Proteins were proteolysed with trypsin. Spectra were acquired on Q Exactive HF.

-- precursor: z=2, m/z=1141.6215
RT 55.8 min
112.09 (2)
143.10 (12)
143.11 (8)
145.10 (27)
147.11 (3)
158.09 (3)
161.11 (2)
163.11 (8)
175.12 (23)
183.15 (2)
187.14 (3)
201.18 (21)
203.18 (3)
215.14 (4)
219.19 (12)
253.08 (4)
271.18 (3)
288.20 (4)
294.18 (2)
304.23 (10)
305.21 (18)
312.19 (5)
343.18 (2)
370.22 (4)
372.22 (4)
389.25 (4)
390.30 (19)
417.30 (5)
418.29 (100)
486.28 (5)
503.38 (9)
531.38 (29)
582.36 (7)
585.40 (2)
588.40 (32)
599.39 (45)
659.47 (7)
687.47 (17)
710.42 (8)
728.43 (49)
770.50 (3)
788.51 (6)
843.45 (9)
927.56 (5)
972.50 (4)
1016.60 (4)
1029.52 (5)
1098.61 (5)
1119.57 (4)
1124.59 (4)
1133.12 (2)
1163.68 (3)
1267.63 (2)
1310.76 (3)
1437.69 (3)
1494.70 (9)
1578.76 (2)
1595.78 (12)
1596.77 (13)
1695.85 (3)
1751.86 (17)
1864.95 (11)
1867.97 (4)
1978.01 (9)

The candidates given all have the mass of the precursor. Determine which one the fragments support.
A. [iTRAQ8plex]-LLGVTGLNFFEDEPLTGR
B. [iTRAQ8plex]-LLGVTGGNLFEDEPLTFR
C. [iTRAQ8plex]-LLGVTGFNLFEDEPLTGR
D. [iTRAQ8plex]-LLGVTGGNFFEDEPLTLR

D, [iTRAQ8plex]-LLGVTGGNFFEDEPLTLR.

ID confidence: almost certain
Matched peaks:
m/z 112.09: imm R-17
m/z 158.09: y1-17
m/z 175.12: y1
m/z 187.14: internal-LT-28
m/z 215.14: internal-LT
m/z 271.18: y2-17
m/z 288.20: y2
m/z 294.18: internal-PLT-18
m/z 312.19: internal-PLT
m/z 372.22: y3-17
m/z 389.25: y3
m/z 390.30: a1
m/z 418.29: b1
m/z 503.38: a2
m/z 531.38: b2
m/z 582.36: y5-17
m/z 588.40: b3
m/z 599.39: y5
m/z 659.47: a4
m/z 687.47: b4
m/z 710.42: y6-18
m/z 728.43: y6
m/z 770.50: b5-18
m/z 788.51: b5
m/z 843.45: y7
m/z 972.50: y8
m/z 1016.60: b8
m/z 1119.57: y9
m/z 1133.12: precursor-17(2+)
m/z 1163.68: b9
m/z 1437.69: y12
m/z 1494.70: y13
m/z 1578.76: y14-17
m/z 1595.78: y14
m/z 1596.77: y14 iso1
m/z 1751.86: y16
m/z 1864.95: y17
m/z 1978.01: b16-17